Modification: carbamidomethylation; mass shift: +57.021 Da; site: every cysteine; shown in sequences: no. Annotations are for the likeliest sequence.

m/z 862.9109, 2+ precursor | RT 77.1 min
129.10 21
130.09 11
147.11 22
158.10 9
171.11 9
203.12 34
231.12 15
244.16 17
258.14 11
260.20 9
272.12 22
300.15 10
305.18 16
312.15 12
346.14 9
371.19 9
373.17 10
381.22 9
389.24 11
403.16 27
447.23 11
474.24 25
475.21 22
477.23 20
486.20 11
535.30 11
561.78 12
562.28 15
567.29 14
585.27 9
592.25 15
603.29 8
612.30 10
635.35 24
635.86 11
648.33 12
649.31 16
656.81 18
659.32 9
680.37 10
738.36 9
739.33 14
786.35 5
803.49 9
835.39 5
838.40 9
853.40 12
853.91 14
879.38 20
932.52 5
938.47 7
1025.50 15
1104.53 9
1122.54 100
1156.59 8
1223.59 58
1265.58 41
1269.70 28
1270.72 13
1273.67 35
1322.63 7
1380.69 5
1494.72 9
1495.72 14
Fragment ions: 147.11 [y1], 244.16 [y2], 381.22 [y3], 567.29 [y5], 680.37 [y6], 938.47 [y8], 1025.50 [y9], 1122.54 [y10], 561.78 [y10(2+)], 1223.59 [y11], 612.30 [y11(2+)], 1494.72 [y14], 231.12 [b2], 346.14 [b3], 403.16 [b4], 603.29 [b6], 129.10 [y1-H2O], 130.09 [y1-NH3], 1104.53 [y10-H2O], 739.33 [y14-NH3(2+)], 585.27 [b6-H2O], 203.12 [a2], 853.91 [precursor-H2O(2+)], 171.11 [LG internal], 258.14 [GVT internal], 272.12 [VN[+0.9840]G internal], 300.15 [ELG internal], 371.19 [VN[+0.9840]GV internal], 373.17 [N[+0.9840]GVT internal], 562.28 [y10(2+)+i], 1495.72 [y14+i]
Proposed peptide: MVN[+0.9840]GVTPSEELGEHPK
Posterior probability: 99%
Theoretical neutral mass: 1723.8087 Da; Precursor mass error: -0.8 ppm; Bonds covered: 12 of 15; Protein match: Histone-lysine N-methyltransferase 2D (KMT2D, O14686); Position in protein: 4638-4653; Protein's organism: Homo sapiens; Order taken from the database: M1-V2, G12-E13

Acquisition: The sample is from Homo sapiens. Protein cleavage by trypsin. Tandem mass spectra were obtained by HCD.